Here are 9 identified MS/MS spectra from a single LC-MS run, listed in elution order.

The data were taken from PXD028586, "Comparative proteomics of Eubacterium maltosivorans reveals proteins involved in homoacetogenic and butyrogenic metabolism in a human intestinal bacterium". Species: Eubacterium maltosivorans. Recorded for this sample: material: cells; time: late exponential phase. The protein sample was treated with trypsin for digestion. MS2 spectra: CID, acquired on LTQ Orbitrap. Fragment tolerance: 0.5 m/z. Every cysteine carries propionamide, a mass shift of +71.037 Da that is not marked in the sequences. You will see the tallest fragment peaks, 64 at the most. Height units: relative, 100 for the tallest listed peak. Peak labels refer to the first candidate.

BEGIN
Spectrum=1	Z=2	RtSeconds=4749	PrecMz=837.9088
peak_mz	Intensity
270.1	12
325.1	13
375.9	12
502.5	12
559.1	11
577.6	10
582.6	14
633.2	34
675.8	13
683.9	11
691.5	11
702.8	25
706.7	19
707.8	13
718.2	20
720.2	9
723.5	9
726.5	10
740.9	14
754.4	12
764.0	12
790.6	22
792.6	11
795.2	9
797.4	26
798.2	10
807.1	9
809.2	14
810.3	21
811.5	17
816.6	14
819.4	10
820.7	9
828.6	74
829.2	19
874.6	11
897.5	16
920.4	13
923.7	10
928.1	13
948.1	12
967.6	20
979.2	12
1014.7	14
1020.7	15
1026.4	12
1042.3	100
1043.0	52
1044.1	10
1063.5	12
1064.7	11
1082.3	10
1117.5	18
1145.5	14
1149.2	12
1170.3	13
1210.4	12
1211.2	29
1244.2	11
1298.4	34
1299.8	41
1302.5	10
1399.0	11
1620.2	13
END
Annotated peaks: 375.9 -> b3, 633.2 -> b5, 718.2 -> y7, 828.6 -> precursor-H2O 2+, 1026.4 -> b9-H2O, 1042.3 -> y10, 1170.3 -> y11, 1299.8 -> y12
Ranking:
- MMLEQPNISNADLAK (very likely)
Modifications: none | Molecular formula: C70H119N19O24S2 | Calculated monoisotopic mass: 1673.8117 Da | Organism: Eubacterium maltosivorans

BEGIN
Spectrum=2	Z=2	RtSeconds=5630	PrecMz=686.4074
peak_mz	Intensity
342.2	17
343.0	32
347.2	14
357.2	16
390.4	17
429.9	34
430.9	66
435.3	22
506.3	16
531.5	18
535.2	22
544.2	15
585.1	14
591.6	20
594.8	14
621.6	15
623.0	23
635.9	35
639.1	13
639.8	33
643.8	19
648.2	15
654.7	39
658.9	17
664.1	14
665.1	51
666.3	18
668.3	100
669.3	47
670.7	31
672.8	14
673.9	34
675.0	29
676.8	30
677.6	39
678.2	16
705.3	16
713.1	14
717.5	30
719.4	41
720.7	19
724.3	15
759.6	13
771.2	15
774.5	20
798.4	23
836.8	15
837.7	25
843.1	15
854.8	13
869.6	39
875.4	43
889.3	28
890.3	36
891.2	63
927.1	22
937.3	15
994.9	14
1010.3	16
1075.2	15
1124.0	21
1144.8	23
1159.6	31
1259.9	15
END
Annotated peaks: 535.2 -> y5, 648.2 -> y6, 677.6 -> precursor-H2O 2+, 719.4 -> y7, 724.3 -> b8, 837.7 -> b9, 875.4 -> y9, 1159.6 -> y12
Ranking:
- VLNGLGVAIISTSK (very likely)
Modifications: none | Molecular formula: C61H110N16O19 | Calculated monoisotopic mass: 1370.8133 Da | Organism: Eubacterium maltosivorans

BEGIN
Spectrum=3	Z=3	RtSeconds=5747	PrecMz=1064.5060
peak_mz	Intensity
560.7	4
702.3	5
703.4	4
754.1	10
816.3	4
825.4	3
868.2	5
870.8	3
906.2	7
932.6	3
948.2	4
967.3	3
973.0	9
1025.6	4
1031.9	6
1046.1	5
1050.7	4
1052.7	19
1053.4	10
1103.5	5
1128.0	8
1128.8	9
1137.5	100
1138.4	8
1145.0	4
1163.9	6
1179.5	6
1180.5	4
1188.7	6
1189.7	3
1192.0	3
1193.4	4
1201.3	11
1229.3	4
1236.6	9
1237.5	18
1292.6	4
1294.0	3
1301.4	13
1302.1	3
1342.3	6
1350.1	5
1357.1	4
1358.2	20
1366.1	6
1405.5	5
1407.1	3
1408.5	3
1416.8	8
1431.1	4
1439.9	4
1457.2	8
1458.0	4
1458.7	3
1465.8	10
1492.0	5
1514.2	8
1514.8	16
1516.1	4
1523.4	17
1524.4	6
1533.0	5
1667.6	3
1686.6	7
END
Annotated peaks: 754.1 -> y12 2+, 816.3 -> y7, 932.6 -> y15 2+, 1128.0 -> y19-H2O 2+, 1137.5 -> y19 2+, 1188.7 -> b20 2+, 1201.3 -> y20 2+, 1236.6 -> y21 2+, 1237.5 -> b21 2+, 1301.4 -> y22 2+ or b22 2+, 1358.2 -> y23 2+, 1465.8 -> b25 2+, 1523.4 -> b26 2+
Ranking:
- EFAENEAKPIAQEIDEEERFPQETVDK (near certain)
Modifications: none | Molecular formula: C138H211N35O52 | Calculated monoisotopic mass: 3190.4942 Da | Organism: Eubacterium maltosivorans

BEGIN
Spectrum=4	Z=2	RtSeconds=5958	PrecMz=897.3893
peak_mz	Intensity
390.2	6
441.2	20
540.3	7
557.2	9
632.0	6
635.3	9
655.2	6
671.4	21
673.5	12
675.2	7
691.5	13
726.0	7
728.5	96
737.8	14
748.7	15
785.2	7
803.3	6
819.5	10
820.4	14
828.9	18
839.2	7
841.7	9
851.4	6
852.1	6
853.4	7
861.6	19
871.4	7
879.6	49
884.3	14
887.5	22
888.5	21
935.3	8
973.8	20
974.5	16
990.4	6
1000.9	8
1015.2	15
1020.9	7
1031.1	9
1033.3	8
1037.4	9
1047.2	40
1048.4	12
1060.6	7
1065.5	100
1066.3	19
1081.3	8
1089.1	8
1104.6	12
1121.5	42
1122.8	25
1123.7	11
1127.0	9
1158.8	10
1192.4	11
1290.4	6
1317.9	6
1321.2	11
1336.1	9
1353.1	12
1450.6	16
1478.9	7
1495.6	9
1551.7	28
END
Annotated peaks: 441.2 -> y3, 540.3 -> y4, 673.5 -> b6, 726.0 -> y12 2+, 803.3 -> b7-NH3, 820.4 -> b7, 887.5 -> y7, 974.5 -> y8, 990.4 -> b9-H2O, 1121.5 -> y9, 1192.4 -> y10, 1450.6 -> y12, 1551.7 -> y13
Ranking:
- NQTEEAFSTMDVYMK (near certain)
Modifications: none | Molecular formula: C76H116N18O28S2 | Calculated monoisotopic mass: 1792.7648 Da | Organism: Eubacterium maltosivorans

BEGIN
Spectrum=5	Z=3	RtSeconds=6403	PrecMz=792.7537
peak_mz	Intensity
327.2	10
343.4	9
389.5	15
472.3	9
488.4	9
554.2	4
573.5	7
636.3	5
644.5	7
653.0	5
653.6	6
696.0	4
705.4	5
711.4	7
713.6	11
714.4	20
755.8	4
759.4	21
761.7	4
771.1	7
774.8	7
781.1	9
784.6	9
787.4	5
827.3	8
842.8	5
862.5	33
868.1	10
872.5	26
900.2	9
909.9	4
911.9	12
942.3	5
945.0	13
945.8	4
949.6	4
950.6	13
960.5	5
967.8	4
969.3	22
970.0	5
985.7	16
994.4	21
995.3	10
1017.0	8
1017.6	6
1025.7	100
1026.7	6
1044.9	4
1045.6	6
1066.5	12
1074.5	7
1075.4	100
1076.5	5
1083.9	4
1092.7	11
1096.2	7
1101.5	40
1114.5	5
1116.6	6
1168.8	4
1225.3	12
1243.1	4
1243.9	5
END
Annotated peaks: 327.2 -> b3, 389.5 -> y3, 488.4 -> y4, 787.4 -> y7, 862.5 -> y16 2+, 911.9 -> y17 2+, 945.0 -> b18 2+, 950.6 -> y8, 969.3 -> y18 2+, 985.7 -> b19-H2O 2+, 994.4 -> b19 2+, 1025.7 -> y19 2+, 1075.4 -> y20 2+, 1092.7 -> b21-H2O 2+, 1101.5 -> b21 2+
Ranking:
- NLVLNVGDSSVKEAYNNAVTIR (near certain)
Modifications: none | Molecular formula: C102H170N30O35 | Calculated monoisotopic mass: 2375.2445 Da | Organism: Eubacterium maltosivorans

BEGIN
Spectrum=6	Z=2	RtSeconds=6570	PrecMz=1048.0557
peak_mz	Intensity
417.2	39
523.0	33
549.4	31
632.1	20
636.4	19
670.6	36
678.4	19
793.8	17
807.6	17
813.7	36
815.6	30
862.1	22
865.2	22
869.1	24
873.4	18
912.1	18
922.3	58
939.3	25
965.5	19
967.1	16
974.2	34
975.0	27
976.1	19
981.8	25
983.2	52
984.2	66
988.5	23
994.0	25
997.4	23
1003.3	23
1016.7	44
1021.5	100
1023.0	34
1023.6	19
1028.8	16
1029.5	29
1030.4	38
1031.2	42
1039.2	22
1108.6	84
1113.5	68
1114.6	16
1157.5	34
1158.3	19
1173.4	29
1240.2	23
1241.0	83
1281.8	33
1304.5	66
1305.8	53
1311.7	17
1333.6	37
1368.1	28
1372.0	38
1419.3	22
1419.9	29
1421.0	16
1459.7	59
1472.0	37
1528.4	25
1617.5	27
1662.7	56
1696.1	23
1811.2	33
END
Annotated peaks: 678.4 -> b6, 873.4 -> y16 2+, 1039.2 -> precursor-H2O 2+, 1157.5 -> y11, 1304.5 -> y12, 1617.5 -> y15
Ranking:
- SFDKAELFDLDAAVAQVKK (very likely)
Modifications: none | Molecular formula: C95H151N23O30 | Calculated monoisotopic mass: 2094.0997 Da | Organism: Eubacterium maltosivorans

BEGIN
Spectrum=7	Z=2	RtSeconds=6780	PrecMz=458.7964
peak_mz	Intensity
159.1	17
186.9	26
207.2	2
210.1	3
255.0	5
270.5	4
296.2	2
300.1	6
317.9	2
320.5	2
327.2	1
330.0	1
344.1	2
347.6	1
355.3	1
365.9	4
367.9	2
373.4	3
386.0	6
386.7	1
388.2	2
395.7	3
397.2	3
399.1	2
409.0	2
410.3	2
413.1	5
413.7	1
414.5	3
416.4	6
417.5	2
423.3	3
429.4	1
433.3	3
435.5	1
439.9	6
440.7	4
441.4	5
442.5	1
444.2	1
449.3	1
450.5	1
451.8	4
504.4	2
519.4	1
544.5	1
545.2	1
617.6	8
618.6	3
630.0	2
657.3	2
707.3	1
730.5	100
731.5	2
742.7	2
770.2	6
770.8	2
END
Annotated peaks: 159.1 -> a2, 186.9 -> b2, 300.1 -> b3, 504.4 -> y4, 657.3 -> b6, 730.5 -> y6, 731.5 -> y6 isotope
Ranking:
- SVILMLLK (near certain)
Modifications: none | Molecular formula: C43H81N9O10S | Calculated monoisotopic mass: 915.5827 Da | Organism: Eubacterium maltosivorans

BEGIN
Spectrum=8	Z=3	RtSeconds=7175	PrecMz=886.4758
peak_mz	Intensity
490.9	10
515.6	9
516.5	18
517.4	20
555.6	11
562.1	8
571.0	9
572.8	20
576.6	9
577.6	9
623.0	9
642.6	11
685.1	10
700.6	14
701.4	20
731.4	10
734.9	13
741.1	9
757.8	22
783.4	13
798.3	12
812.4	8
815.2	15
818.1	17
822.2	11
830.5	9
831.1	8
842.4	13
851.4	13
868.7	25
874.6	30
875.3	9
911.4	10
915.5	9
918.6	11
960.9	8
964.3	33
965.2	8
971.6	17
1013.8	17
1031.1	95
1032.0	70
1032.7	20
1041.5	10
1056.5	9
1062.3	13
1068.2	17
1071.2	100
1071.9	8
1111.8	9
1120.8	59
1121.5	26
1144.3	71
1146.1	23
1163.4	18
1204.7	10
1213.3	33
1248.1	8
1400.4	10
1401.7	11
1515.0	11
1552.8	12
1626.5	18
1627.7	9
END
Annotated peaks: 515.6 -> b10 2+, 572.8 -> y10 2+ or b11 2+, 700.6 -> b13 2+, 757.8 -> y13 2+, 812.4 -> b8-H2O, 964.3 -> y17 2+, 1031.1 -> y9, 1032.0 -> y9 isotope, 1041.5 -> b19 2+, 1071.2 -> y19 2+, 1120.8 -> y20 2+, 1144.3 -> y10, 1163.4 -> b21 2+, 1400.4 -> b13, 1626.5 -> b15
Ranking:
- MGTKVTIVEALEQILPNEDKDVSK (very likely)
Modifications: none | Molecular formula: C115H197N29O40S | Calculated monoisotopic mass: 2656.3993 Da | Organism: Eubacterium maltosivorans

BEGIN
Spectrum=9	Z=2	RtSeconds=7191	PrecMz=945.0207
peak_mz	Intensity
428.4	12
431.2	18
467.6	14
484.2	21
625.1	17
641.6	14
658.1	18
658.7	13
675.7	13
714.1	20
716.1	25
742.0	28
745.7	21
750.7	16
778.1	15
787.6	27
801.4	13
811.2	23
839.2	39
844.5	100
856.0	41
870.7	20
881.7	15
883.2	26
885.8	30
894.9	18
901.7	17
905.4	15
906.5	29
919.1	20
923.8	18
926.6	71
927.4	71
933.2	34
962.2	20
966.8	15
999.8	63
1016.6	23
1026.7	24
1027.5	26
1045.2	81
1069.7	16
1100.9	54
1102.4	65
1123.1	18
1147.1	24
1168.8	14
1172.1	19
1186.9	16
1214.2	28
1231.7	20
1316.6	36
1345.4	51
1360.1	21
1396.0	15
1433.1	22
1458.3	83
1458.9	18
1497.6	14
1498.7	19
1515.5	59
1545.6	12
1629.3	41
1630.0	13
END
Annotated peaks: 431.2 -> y4, 658.1 -> y6, 778.1 -> y15 2+, 1045.2 -> b10, 1102.4 -> b11, 1345.4 -> b13, 1458.3 -> b14, 1497.6 -> b15-H2O, 1515.5 -> b15
Ranking:
- FVSLTAAELLGENIGNLK (very likely)
Modifications: none | Molecular formula: C85H141N21O27 | Calculated monoisotopic mass: 1888.0306 Da | Organism: Eubacterium maltosivorans